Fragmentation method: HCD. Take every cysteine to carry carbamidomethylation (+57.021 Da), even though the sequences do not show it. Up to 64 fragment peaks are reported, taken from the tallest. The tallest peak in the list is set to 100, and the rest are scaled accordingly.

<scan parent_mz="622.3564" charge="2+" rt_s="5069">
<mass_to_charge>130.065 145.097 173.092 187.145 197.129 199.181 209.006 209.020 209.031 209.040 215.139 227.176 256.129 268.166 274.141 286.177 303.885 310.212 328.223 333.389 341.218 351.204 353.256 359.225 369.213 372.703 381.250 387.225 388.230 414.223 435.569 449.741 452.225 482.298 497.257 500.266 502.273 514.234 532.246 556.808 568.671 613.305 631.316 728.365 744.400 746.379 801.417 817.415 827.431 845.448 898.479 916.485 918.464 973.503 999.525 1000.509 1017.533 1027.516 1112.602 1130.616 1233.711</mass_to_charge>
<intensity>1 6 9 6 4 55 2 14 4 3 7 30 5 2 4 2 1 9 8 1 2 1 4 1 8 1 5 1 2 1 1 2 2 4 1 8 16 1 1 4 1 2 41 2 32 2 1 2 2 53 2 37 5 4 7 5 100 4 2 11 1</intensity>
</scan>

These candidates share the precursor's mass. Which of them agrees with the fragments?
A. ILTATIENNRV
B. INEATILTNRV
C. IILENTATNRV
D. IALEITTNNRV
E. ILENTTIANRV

ILTATIENNRV, candidate A. How many b and y ions match? 11 for A, 2 for B, 4 for C, 3 for D and 4 for E.

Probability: 0.99
Ions assigned: 145.097 [TA-CO internal]; 173.092 [TA internal]; 187.145 [LT-CO internal]; 197.129 [LT-H2O internal]; 199.181 [a2]; 215.139 [LT internal]; 227.176 [b2]; 256.129 [TAT-H2O internal]; 268.166 [LTA-H2O internal]; 274.141 [TAT internal]; 286.177 [LTA internal]; 310.212 [b3-H2O]; 328.223 [b3]; 372.703 [y6++]; 381.250 [b4-H2O]; 387.225 [LTAT internal]; 388.230 [y3]; 414.223 [y7-H2O++]; 449.741 [y8-H2O++]; 482.298 [b5-H2O]; 500.266 [y9-H2O++]; 502.273 [y4]; 514.234 [ENNR internal]; 556.808 [y10-H2O++]; 613.305 [y5-H2O]; 631.316 [y5]; 744.400 [y6]; 827.431 [y7-H2O]; 845.448 [y7]; 898.479 [y8-H2O]; 916.485 [y8]; 999.525 [y9-H2O]; 1000.509 [y9-NH3]; 1017.533 [y9]; 1112.602 [y10-H2O]; 1130.616 [y10]